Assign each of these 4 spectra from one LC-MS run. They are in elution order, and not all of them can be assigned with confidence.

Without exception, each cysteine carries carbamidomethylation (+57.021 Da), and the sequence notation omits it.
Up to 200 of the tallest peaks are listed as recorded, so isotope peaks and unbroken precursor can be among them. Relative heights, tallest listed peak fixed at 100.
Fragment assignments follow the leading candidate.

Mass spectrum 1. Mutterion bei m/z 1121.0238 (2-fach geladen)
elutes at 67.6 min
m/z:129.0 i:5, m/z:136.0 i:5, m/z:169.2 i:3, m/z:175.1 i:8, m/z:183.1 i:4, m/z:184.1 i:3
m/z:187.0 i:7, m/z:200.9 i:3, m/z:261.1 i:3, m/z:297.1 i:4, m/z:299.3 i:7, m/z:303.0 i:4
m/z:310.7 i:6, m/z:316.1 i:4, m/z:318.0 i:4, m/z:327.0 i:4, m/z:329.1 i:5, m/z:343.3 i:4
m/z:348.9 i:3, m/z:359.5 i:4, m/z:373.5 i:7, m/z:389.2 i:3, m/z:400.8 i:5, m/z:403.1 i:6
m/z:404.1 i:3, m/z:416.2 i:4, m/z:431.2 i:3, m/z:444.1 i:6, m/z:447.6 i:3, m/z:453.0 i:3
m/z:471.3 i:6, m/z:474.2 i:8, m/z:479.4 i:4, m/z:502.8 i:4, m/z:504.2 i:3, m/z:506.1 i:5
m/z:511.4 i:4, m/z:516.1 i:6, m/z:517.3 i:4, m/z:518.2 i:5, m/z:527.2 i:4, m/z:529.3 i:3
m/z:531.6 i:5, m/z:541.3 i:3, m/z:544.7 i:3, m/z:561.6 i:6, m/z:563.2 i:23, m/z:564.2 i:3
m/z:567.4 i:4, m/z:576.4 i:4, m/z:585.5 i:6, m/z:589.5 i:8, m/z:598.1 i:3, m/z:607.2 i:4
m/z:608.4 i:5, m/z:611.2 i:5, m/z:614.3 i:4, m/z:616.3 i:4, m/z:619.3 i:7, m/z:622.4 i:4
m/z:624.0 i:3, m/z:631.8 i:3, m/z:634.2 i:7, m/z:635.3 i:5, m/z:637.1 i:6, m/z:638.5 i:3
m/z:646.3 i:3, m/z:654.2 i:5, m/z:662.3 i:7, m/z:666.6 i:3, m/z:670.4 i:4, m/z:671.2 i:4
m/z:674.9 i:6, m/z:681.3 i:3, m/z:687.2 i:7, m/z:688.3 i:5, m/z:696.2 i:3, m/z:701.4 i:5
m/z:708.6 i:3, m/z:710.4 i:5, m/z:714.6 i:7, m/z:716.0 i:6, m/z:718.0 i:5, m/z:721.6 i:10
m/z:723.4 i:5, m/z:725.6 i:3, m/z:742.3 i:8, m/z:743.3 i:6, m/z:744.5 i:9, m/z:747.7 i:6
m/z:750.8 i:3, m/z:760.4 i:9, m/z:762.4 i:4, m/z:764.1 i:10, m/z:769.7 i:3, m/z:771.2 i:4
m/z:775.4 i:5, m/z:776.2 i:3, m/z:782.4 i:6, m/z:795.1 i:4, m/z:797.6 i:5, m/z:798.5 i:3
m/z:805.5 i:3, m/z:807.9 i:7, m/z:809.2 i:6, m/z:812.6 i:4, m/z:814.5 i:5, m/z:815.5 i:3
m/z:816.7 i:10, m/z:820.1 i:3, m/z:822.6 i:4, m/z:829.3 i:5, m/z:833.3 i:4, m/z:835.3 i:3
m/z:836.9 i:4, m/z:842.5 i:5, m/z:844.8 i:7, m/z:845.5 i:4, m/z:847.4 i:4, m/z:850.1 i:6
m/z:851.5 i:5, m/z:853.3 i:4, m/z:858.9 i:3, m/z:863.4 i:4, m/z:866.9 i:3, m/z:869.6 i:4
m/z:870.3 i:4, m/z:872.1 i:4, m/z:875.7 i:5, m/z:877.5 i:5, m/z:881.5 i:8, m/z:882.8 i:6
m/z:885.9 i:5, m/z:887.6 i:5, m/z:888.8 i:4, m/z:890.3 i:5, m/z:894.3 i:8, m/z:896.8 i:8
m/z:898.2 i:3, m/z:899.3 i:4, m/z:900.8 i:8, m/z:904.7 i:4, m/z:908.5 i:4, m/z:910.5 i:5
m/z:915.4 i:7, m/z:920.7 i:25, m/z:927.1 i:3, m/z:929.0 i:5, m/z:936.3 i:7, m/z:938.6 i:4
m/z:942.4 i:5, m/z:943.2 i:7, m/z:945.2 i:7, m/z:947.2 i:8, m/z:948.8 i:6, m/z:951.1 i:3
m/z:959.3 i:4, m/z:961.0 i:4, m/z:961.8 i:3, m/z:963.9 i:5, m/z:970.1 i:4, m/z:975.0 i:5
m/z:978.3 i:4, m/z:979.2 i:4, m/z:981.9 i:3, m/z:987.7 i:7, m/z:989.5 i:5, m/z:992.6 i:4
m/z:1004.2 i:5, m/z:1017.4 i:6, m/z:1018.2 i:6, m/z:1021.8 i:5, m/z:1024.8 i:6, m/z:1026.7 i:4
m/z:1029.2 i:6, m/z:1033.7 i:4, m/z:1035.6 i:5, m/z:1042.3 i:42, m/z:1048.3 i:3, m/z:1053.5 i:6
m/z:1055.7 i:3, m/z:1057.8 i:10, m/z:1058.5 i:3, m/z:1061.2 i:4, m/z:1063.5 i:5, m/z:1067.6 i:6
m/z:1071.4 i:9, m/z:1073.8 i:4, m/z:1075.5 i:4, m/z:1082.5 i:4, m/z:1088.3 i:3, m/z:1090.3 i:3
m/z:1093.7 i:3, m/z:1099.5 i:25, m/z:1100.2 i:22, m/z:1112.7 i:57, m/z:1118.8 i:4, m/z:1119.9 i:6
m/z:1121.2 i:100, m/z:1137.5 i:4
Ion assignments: none
Candidates: not identified

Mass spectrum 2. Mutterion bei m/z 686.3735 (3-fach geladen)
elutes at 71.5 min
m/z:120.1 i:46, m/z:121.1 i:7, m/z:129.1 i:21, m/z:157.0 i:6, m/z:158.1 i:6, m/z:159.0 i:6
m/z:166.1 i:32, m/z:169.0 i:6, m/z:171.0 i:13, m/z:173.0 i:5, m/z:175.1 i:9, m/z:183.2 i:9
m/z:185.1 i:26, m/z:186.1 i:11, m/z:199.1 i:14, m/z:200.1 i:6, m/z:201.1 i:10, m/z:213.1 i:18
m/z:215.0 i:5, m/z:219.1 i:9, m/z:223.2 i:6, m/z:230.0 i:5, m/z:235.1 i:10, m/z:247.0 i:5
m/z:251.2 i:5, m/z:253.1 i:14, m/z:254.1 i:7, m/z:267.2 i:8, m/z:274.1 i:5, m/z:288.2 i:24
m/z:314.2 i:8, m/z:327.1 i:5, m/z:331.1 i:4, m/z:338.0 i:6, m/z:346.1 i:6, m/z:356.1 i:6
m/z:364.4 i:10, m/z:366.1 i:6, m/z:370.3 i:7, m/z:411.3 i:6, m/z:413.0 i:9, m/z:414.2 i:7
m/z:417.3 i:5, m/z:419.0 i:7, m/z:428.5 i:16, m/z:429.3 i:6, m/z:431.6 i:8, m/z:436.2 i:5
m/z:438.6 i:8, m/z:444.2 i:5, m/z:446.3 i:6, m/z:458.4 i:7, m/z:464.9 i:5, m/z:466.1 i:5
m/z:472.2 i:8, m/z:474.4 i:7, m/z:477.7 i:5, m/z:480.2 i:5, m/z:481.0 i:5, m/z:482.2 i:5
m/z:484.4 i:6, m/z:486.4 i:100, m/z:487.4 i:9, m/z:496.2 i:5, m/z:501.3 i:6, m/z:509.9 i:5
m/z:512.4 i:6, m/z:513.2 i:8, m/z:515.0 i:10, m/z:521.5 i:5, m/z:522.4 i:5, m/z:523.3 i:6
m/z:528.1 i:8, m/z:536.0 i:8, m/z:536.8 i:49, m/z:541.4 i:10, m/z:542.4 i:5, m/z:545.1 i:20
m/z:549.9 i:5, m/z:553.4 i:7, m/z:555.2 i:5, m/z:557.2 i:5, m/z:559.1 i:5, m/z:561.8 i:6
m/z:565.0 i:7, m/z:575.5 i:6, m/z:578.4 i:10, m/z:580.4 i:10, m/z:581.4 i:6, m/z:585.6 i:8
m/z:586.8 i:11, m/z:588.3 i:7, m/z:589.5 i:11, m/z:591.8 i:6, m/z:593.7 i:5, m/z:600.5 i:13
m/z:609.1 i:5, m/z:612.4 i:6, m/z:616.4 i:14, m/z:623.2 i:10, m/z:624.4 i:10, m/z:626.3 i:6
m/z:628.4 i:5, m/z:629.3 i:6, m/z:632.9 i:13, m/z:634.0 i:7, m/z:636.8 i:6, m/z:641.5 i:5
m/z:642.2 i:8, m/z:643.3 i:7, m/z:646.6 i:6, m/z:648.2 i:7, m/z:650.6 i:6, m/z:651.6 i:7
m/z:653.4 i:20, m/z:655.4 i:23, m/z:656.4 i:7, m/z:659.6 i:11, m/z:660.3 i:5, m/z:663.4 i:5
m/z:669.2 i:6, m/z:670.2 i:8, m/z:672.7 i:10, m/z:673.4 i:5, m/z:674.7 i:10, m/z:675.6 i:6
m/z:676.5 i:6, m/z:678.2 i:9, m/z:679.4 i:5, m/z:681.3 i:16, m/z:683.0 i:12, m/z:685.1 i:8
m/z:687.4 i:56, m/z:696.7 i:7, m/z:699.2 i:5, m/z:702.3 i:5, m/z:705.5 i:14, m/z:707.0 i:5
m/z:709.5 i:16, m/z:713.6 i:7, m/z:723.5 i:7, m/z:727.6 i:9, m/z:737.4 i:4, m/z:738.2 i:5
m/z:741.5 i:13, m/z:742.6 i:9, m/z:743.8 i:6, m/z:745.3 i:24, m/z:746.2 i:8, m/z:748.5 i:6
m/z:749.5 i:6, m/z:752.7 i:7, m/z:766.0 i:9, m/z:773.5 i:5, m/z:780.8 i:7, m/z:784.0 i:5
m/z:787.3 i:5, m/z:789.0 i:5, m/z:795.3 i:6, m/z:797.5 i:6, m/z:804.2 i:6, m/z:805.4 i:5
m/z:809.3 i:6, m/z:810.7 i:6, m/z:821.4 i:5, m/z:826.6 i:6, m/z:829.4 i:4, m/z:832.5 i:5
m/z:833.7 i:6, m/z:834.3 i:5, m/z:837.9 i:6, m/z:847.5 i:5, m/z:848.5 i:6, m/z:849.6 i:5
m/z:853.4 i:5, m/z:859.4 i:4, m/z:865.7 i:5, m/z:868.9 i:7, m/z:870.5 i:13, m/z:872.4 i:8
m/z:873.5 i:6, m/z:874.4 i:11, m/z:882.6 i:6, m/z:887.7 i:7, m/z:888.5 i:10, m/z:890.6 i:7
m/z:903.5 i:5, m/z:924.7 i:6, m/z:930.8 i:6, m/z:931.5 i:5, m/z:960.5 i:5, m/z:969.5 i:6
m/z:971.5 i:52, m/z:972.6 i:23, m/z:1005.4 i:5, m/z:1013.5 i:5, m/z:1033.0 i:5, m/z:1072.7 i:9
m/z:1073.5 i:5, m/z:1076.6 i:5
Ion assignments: none
Candidates: no peptide assigned

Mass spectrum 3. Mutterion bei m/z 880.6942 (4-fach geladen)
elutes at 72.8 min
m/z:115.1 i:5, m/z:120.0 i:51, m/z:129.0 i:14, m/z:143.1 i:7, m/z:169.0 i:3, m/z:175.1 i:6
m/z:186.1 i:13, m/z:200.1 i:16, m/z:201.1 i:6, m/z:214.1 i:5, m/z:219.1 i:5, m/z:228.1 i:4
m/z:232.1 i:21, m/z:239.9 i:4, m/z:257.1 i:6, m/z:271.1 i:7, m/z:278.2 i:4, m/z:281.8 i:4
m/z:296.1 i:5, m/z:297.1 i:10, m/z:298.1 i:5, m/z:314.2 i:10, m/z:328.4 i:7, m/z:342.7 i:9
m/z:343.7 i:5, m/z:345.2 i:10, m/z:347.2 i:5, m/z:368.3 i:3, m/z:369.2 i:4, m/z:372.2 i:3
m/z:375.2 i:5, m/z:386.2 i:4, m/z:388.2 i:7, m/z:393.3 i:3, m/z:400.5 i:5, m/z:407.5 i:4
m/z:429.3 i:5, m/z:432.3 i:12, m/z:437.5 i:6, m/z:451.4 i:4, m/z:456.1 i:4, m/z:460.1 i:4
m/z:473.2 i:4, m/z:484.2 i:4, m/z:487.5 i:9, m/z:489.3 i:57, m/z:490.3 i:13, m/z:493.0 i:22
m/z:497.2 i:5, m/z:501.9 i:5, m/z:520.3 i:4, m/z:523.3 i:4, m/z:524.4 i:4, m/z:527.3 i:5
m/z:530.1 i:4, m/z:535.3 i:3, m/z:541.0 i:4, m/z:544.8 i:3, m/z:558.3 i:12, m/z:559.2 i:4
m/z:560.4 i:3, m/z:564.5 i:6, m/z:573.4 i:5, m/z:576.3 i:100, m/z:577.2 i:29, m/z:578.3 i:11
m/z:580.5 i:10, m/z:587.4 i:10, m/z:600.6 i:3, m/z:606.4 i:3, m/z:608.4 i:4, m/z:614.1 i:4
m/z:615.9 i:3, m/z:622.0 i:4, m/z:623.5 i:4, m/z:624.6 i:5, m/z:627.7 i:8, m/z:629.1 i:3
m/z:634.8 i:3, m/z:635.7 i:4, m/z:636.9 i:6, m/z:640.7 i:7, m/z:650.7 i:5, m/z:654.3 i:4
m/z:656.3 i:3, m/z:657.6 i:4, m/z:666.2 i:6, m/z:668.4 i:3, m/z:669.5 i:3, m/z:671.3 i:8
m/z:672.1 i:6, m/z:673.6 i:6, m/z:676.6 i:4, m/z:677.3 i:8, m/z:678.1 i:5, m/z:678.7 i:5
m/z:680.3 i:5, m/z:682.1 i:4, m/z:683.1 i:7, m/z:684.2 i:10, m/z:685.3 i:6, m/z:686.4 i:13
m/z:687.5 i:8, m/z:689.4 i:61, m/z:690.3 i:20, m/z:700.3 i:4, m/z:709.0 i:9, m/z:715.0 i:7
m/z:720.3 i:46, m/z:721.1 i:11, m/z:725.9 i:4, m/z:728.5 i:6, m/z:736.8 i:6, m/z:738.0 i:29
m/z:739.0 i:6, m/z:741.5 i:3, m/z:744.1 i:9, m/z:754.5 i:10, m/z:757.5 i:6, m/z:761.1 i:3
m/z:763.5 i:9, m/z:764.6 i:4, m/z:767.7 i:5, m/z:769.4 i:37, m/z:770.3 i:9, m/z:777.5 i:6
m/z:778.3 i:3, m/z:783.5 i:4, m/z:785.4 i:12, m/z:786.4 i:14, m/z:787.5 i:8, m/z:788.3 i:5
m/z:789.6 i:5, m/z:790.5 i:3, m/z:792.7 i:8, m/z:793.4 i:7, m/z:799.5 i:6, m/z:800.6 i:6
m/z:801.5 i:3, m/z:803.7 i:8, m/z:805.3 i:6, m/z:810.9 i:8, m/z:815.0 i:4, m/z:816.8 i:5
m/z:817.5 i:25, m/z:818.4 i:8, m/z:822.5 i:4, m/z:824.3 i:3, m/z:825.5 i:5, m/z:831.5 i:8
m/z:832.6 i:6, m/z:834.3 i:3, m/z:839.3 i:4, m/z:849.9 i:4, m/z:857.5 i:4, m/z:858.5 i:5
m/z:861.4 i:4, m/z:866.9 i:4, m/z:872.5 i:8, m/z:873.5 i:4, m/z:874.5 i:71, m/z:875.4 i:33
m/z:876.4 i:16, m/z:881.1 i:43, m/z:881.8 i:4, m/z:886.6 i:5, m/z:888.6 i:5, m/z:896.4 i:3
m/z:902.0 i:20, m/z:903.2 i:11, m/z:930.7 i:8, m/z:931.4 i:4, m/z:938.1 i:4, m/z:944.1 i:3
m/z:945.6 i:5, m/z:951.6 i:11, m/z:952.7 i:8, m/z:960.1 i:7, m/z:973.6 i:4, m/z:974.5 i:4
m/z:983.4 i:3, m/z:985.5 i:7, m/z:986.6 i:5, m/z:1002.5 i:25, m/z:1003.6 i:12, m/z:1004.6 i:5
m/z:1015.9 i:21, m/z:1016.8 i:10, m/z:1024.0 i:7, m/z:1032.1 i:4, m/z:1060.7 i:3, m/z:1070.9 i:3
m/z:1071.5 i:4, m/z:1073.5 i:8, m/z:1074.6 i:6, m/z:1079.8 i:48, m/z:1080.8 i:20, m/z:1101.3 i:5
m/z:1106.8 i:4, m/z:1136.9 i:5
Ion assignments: none
Candidates: no reliable match

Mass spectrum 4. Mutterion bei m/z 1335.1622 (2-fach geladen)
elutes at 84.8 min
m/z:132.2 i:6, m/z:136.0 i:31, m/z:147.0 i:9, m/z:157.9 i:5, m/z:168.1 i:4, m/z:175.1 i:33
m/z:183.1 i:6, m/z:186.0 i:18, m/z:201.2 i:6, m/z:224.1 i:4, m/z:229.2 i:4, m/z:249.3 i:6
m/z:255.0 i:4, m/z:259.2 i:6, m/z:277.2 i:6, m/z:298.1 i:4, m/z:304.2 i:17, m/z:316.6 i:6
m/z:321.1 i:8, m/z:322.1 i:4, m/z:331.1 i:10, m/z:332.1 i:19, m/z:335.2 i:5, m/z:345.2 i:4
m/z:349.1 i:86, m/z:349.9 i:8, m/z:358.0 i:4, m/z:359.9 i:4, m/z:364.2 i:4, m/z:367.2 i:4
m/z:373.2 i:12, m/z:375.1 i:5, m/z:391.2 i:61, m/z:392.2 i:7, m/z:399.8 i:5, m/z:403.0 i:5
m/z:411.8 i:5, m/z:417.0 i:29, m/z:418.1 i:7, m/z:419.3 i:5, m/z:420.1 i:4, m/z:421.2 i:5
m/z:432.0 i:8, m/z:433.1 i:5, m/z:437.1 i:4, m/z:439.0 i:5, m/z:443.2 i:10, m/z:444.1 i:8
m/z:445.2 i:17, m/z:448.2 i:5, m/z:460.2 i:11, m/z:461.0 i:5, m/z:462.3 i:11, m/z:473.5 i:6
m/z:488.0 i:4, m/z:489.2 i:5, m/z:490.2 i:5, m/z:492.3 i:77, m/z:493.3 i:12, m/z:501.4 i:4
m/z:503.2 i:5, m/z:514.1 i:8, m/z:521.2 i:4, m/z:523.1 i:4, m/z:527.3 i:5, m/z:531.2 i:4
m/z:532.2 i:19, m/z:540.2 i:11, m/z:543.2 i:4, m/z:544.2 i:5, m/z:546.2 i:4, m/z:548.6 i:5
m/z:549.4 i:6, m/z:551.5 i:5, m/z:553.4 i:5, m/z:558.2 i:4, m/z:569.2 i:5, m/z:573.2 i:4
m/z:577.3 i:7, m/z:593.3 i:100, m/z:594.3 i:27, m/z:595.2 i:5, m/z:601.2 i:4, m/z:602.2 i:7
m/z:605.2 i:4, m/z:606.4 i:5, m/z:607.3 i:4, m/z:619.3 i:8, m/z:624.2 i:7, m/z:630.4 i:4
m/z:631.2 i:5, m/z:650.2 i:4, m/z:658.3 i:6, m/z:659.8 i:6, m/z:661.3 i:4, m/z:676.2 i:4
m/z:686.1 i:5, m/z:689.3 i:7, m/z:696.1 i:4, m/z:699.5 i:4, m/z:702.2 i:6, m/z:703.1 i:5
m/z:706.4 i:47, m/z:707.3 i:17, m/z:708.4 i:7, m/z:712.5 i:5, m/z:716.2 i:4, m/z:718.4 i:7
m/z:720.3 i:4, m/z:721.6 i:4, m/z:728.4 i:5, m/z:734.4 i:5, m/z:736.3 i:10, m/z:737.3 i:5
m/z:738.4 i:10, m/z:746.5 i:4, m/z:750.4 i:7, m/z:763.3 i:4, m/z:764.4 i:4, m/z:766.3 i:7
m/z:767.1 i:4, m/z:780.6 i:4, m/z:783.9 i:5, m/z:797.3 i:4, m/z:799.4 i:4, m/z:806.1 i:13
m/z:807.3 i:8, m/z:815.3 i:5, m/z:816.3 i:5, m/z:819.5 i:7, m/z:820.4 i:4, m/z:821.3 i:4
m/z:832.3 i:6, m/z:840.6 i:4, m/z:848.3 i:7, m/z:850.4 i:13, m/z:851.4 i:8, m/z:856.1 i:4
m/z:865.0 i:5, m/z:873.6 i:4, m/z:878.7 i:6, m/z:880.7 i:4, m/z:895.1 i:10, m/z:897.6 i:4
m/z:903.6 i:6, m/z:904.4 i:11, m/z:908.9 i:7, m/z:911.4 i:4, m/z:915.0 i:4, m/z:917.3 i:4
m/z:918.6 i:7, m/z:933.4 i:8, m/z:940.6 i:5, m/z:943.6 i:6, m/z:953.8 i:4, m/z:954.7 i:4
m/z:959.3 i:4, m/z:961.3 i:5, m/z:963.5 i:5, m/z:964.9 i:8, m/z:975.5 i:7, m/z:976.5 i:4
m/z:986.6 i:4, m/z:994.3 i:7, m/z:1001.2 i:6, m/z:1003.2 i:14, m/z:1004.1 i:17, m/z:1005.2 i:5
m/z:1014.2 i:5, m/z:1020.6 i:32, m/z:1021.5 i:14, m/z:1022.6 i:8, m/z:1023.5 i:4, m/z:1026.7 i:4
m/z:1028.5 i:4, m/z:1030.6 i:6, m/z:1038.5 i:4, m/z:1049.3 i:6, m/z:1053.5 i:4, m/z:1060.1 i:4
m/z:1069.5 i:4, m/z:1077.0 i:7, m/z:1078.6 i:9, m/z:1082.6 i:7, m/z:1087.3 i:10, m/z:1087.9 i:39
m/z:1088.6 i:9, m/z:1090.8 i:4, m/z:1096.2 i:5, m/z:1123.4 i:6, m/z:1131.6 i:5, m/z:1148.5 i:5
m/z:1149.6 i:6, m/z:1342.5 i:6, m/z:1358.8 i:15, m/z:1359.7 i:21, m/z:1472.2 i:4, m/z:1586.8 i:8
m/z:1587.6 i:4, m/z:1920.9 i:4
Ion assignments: none
Candidates: unknown

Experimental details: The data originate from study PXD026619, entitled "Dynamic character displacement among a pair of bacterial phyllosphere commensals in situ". Organisms in this study: Rhizobium sp. Leaf68 and Sphingomonas sp. Leaf257. Digested with trypsin. Instrument = Orbitrap Fusion; fragmentation = HCD. Expect fragment mass errors of up to 0.5 m/z.